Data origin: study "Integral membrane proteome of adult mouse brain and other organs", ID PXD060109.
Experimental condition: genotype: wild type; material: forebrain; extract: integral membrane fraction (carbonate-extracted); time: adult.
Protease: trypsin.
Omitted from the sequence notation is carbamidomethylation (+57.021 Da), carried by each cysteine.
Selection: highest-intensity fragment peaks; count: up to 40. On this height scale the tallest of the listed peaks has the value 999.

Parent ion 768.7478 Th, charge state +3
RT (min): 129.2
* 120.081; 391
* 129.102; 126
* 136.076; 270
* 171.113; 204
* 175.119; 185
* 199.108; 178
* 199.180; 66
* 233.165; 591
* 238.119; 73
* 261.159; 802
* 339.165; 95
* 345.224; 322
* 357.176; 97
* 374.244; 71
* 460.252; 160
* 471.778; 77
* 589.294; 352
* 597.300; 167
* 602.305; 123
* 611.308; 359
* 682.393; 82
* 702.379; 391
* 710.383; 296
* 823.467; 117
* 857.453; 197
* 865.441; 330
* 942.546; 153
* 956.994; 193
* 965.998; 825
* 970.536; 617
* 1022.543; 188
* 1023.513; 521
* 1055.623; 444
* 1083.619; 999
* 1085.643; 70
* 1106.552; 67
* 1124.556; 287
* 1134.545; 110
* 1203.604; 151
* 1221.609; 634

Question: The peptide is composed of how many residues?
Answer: The peptide is 20 residues long.

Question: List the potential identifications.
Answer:
  LFIPDRDLIPTGTYIEDVAR (confident, 99%)

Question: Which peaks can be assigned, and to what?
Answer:
imm(F)	120.081
imm(Y)	136.076
VA internal	171.113
y1	175.119
PT internal	199.108
a2	233.165
b2	261.159
y3	345.224
PTGT internal	357.176
b3	374.244
y4	460.252
y5	589.294
PDRDL internal	597.300
y11-H2O(2+)	602.305
y11(2+)	611.308
y6	702.379
PDRDLI internal	710.383
b7	857.453
y7	865.441
a8	942.546
y17-H2O(2+)	956.994
y17(2+)	965.998
b8	970.536
y18(2+)	1022.543
y9	1023.513
a9	1055.623
b9	1083.619
y10-H2O	1106.552
y10	1124.556
y11-H2O	1203.604
y11	1221.609

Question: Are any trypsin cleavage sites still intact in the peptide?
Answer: Missed sites: 1, after R6.